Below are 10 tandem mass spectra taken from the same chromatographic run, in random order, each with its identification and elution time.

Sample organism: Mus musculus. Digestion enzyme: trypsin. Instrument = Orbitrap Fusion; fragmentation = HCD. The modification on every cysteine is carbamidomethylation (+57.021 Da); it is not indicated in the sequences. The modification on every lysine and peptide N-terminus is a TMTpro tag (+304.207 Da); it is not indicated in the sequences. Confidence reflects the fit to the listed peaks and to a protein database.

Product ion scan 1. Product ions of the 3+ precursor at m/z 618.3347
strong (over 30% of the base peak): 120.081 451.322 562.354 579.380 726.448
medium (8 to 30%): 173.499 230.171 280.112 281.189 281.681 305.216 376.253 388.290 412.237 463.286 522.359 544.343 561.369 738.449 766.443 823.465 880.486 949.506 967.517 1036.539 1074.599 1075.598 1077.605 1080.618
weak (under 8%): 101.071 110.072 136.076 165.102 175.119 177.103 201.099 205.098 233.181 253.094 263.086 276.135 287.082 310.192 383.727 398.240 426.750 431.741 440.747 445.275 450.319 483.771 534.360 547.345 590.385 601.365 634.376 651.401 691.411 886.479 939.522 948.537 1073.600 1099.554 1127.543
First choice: ASVGFGGSCFQK (confidence 99%)
Annotated peaks: imm Q = 101.071, imm F = 120.081, int GF-CO = 177.103, int GF = 205.098, int FQ = 276.135, y2-NH3^2+ = 281.681, tag ion = 305.216, b1 = 376.253, b2-H2O = 445.275, y1 = 451.322, b2 = 463.286, a3 = 534.360, b3-H2O = 544.343, y2-H2O = 561.369, b3 = 562.354, y2 = 579.380, b4-H2O = 601.365, y3 = 726.448, a5 = 738.449, b5 = 766.443, b6 = 823.465, b7 = 880.486, y4 = 886.479, a8 = 939.522, b8-H2O = 949.506, b8 = 967.517, a9 = 1099.554, b9 = 1127.543
Recorded at 144.3 min

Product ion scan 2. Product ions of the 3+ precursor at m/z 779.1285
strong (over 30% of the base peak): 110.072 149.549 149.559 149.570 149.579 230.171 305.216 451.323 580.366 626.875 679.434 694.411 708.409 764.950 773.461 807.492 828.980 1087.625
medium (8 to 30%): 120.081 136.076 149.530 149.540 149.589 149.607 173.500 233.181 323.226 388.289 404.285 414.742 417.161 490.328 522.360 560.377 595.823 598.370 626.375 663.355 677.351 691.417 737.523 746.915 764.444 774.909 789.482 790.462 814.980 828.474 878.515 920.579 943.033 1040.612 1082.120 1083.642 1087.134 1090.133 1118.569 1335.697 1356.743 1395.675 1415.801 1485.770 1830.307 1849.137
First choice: KIESEGYLQVEK (confidence 99%)
Annotated peaks: imm Y = 136.076, tag ion = 305.216, y1 = 451.323, b3^2+ = 490.328, y2 = 580.366, b5^2+ = 598.370, b6^2+ = 626.875, y3 = 679.434, b7^2+ = 708.409, b1 = 737.523, b8^2+ = 764.950, precursor-NH3^3+ = 773.461, y4-H2O = 789.482, y4-NH3 = 790.462, y4 = 807.492, b9^2+ = 828.980, b10^2+ = 878.515, y5 = 920.579, b11^2+ = 943.033, y6 = 1083.642, y9 = 1356.743, b7 = 1415.801, y10 = 1485.770
Recorded at 139.9 min

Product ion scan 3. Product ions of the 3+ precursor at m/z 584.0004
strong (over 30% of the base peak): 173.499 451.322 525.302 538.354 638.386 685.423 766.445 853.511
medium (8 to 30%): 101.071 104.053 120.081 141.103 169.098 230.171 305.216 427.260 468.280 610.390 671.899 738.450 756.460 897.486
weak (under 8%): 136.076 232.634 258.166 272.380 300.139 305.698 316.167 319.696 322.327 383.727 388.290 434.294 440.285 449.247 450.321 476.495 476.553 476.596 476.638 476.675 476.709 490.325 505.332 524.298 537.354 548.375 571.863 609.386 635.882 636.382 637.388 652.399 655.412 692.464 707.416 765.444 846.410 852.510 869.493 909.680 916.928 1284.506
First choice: YGIQMPAFSK (confidence 99%)
Annotated peaks: imm Q = 101.071, imm M = 104.053, imm F = 120.081, imm Y = 136.076, int PA-CO = 141.103, int PA = 169.098, int MPA = 300.139, tag ion = 305.216, int PAF = 316.167, y5^2+ = 427.260, y1-NH3 = 434.294, a1 = 440.285, y1 = 451.322, b1 = 468.280, b2 = 525.302, y2 = 538.354, a3 = 610.390, b3 = 638.386, y3 = 685.423, y4-H2O = 738.450, y4 = 756.460, b4 = 766.445, y5 = 853.511, a5 = 869.493, b5 = 897.486
Recorded at 214.9 min

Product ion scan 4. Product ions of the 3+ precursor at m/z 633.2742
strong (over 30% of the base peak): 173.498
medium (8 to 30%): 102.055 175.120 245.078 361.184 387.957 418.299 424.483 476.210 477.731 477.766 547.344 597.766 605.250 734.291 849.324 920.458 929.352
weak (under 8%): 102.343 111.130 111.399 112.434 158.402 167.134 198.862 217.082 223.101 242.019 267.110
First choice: LEEEDEDEEDGER (confidence 99%)
Annotated peaks: imm E = 102.055, y1 = 175.120, y3 = 361.184, b1 = 418.299, y4 = 476.210, b2 = 547.344, y5 = 605.250, y6 = 734.291, y7 = 849.324, b5 = 920.458
Recorded at 54.4 min

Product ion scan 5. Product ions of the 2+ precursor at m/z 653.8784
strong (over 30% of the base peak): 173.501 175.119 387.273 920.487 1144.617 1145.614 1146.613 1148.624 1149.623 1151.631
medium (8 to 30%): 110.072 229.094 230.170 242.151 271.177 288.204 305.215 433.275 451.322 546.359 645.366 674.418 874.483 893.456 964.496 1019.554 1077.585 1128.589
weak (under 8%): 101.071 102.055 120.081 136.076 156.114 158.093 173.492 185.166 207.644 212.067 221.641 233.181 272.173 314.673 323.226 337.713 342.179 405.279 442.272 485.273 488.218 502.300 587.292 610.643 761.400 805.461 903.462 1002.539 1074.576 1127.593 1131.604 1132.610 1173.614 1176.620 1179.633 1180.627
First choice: QLQMDVIR (confidence 99%)
Annotated peaks: imm Q = 101.071, y1-NH3 = 158.093, y1 = 175.119, y2-NH3 = 271.177, y2 = 288.204, tag ion = 305.215, y3 = 387.273, a1 = 405.279, b1 = 433.275, y4-NH3 = 485.273, int LQMD = 488.218, y4 = 502.300, b2 = 546.359, precursor-NH3^2+ = 645.366, b3 = 674.418, y6 = 761.400, b4 = 805.461, y7 = 874.483, b5-NH3 = 903.462, b5 = 920.487, b6 = 1019.554
Recorded at 131.4 min

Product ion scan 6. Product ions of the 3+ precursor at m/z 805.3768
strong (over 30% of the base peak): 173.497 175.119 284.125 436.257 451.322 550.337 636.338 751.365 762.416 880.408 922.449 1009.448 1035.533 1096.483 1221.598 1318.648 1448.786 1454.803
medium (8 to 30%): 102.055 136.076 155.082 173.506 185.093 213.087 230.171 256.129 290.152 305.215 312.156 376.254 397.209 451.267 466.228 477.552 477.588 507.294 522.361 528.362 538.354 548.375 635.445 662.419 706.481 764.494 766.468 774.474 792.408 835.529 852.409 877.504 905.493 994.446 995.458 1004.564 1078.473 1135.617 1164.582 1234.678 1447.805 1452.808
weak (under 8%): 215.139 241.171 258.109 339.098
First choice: MAEDEESPGELCPDVLYR (confidence 99%)
Annotated peaks: imm E = 102.055, imm Y = 136.076, int PG = 155.082, y1 = 175.119, int SP = 185.093, int PD = 213.087, int PGE = 284.125, tag ion = 305.215, int PDV = 312.156, int PGEL = 397.209, b1 = 436.257, y3 = 451.267, b2 = 507.294, y4 = 550.337, b3 = 636.338, b4 = 751.365, y6 = 762.416, a5 = 852.409, b5 = 880.408, y7 = 922.449, b6 = 1009.448, y8 = 1035.533, b7-H2O = 1078.473, b7 = 1096.483, y9 = 1164.582, y10 = 1221.598, y11 = 1318.648
Probable second peptide in the scan: EVSDGIVAPGYEEEALK/3 at m/z 805.44, with y1 = 451.322, y3 = 635.445, b5 = 792.408, b6 = 905.493, b7 = 1004.564
Recorded at 194.1 min

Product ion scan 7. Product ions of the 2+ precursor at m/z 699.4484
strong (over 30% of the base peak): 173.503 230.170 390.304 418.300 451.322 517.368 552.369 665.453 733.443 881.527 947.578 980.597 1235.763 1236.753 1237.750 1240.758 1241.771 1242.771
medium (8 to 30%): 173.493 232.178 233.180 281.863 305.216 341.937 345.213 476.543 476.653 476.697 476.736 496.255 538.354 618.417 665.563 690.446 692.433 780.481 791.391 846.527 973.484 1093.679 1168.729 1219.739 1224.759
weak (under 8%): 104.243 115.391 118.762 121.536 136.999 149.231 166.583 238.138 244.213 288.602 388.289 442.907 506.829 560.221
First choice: LVTDLTK (confidence 99%)
Annotated peaks: tag ion = 305.216, a1 = 390.304, b1 = 418.300, y1 = 451.322, b2 = 517.368, y2 = 552.369, b3 = 618.417, y3 = 665.453, precursor-H2O^2+ = 690.446, b4 = 733.443, y4 = 780.481, b5 = 846.527, y5 = 881.527, b6 = 947.578, y6 = 980.597
Recorded at 162.8 min

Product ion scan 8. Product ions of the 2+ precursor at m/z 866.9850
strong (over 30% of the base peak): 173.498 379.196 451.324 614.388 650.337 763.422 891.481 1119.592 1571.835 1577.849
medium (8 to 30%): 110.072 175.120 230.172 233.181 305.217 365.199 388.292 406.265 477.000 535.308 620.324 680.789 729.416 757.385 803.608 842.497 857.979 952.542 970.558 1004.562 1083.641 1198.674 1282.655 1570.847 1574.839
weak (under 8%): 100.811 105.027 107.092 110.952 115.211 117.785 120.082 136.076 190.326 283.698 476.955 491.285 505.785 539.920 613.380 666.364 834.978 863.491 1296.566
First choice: TEDIQLDYK (confidence 99%)
Annotated peaks: imm Y = 136.076, tag ion = 305.217, b1 = 406.265, y1 = 451.324, b2 = 535.308, y2 = 614.388, b3 = 650.337, y3 = 729.416, b4 = 763.422, y4 = 842.497, precursor-H2O^2+ = 857.979, a5 = 863.491, b5 = 891.481, y5-H2O = 952.542, y5 = 970.558, b6 = 1004.562, y6 = 1083.641, b7 = 1119.592, y7 = 1198.674, b8 = 1282.655
Recorded at 143.4 min

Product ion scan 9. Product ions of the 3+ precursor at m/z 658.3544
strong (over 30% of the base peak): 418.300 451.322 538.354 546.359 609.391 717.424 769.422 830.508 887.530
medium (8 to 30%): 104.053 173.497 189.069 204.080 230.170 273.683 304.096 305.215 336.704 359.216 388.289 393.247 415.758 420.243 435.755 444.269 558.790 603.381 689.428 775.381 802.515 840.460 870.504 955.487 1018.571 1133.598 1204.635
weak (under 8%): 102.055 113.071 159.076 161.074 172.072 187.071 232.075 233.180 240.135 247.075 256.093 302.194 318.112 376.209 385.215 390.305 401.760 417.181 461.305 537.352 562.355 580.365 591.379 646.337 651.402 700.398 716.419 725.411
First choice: LQGNIGMDACASK (confidence 99%)
Annotated peaks: imm M = 104.053, int AS = 159.076, int GM-CO = 161.074, int GN = 172.072, int DA = 187.071, int GM = 189.069, int AC-CO = 204.080, int AC = 232.075, int MD = 247.075, int GMD = 304.096, tag ion = 305.215, int MDA = 318.112, y4-H2O^2+ = 376.209, y4^2+ = 385.215, a1 = 390.305, int IGMD = 417.181, b1 = 418.300, y1 = 451.322, y2 = 538.354, b2 = 546.359, y3-H2O = 591.379, b3 = 603.381, y3 = 609.391, a4 = 689.428, b4-NH3 = 700.398, b4 = 717.424, y4 = 769.422, a5 = 802.515, b5 = 830.508, y5 = 840.460, b6-NH3 = 870.504, b6 = 887.530, y6 = 955.487, b7 = 1018.571, b8 = 1133.598, b9 = 1204.635
Recorded at 134.3 min

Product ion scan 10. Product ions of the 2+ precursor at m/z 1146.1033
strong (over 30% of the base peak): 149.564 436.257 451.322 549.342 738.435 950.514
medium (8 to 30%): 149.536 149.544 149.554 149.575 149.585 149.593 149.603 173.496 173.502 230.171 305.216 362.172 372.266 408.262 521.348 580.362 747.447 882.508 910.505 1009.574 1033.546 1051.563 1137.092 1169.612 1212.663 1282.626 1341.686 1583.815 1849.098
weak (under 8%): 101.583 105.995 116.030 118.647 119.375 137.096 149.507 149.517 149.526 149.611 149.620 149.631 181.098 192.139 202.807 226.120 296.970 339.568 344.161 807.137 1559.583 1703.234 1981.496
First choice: MLPTYVCATPDGTEK (confidence 99%)
Annotated peaks: tag ion = 305.216, int PTY-H2O = 344.161, int PTY = 362.172, a1 = 408.262, b1 = 436.257, y1 = 451.322, a2 = 521.348, b2 = 549.342, y2 = 580.362, y4 = 738.435, b4 = 747.447, a5 = 882.508, b5 = 910.505, y6 = 950.514, b6 = 1009.574, y7-H2O = 1033.546, y7 = 1051.563, precursor-H2O^2+ = 1137.092, b7 = 1169.612, y9 = 1282.626, b9 = 1341.686
Recorded at 192.4 min